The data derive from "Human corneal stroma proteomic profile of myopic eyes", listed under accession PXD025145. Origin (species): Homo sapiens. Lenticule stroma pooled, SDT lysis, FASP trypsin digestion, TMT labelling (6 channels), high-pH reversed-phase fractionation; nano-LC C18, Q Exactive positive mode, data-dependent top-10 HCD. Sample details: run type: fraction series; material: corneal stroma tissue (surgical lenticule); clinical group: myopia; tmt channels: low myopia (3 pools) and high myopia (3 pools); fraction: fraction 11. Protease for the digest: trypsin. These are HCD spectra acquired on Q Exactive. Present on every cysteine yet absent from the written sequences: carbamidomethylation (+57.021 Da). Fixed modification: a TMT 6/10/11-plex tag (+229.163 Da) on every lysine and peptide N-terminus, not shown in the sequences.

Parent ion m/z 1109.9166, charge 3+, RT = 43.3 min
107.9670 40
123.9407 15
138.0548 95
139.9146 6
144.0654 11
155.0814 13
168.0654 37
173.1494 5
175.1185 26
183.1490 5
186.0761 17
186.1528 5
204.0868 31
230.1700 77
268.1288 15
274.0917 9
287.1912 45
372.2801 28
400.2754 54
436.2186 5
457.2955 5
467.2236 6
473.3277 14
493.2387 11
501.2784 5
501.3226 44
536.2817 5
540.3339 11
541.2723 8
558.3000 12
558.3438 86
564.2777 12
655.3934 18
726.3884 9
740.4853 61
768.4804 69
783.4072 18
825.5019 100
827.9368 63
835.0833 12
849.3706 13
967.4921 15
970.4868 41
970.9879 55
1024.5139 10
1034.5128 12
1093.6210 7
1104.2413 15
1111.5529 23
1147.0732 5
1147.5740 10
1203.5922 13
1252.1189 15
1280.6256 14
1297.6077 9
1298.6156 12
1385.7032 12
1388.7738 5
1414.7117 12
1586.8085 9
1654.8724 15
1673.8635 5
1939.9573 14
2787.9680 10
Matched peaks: 175.1185 -> y1+ +R, 501.2784 -> y5+, 558.3000 -> y6+ +G, 726.3884 -> y8+ +PA, 783.4072 -> y9+ +G, 967.4921 -> y11+ +PS, 1024.5139 -> y12+ +G, 1111.5529 -> y13+ +S, 1297.6077 -> y15+ +GE, 1654.8724 -> y16+ +K, 827.9368 -> y16++, 1939.9573 -> y19+ +P(ox)GD, 970.4868 -> y19++, 1034.5128 -> y21++ +GA, 1147.0732 -> y24++ +GPA, 1203.5922 -> y25++ +P(ox), 1252.1189 -> y26++ +P, 1280.6256 -> y27++ +G, 287.1912 -> b1+ +G, 400.2754 -> b2+ +L, 501.3226 -> b3+ +T, 558.3438 -> b4+ +G, 655.3934 -> b5+ +P, 768.4804 -> b6+ +I, 825.5019 -> b7+ +G, 1388.7738 -> b14+, 1673.8635 -> b17+ +P(ox)GD, 541.2723 -> y6-NH3+, 540.3339 -> b4-H2O+, 372.2801 -> a2+, 473.3277 -> a3+, 740.4853 -> a6+, 1104.2413 -> p-NH3+++, 155.0814 -> GP internal, 268.1288 -> GPP(ox) internal, 436.2186 -> PP(ox)GPA internal, 467.2236 -> P(ox)GPAGA internal, 493.2387 -> PP(ox)GPAG internal, 230.1700 -> tag ion, 970.9879 -> y19++ iso1, 1147.5740 -> y24++ iso1, 1298.6156 -> y15+ iso1
Leading candidate: GLTGPIGPP(ox)GPAGAP(ox)GDKGESGPSGPAGPTGAR (prob. 70%)
Neutral mass: 3326.728 Da